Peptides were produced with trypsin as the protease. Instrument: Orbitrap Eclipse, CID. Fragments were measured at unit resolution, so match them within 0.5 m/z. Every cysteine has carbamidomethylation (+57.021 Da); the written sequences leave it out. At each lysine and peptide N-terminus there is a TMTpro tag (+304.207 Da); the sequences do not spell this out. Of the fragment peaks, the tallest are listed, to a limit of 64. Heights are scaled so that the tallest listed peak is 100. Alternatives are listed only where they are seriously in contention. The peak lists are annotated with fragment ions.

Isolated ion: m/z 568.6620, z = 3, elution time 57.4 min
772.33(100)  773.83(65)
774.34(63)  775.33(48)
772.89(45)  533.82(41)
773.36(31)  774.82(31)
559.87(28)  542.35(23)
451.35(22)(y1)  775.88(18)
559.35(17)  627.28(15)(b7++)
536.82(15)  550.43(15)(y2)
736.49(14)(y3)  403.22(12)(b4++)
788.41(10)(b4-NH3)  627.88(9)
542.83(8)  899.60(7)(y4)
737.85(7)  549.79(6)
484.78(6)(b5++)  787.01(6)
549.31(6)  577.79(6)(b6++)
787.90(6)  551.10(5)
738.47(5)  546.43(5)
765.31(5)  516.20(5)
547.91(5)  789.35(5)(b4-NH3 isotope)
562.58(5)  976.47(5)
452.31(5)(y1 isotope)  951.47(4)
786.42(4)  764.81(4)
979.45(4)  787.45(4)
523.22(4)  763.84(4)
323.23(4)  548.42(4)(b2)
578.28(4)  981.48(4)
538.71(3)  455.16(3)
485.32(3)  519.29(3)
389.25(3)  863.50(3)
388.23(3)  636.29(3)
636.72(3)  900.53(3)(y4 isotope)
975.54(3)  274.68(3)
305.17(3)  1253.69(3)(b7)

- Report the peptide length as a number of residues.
  8 residues.

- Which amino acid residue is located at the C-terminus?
  Lysine, symbol K.

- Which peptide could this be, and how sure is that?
  SRQEYWVK
Match confidence: confident

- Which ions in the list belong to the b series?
  b2, b4, b5, b6 and b7.

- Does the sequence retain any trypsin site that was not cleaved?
  Missed cleavage count: 1; located after R2.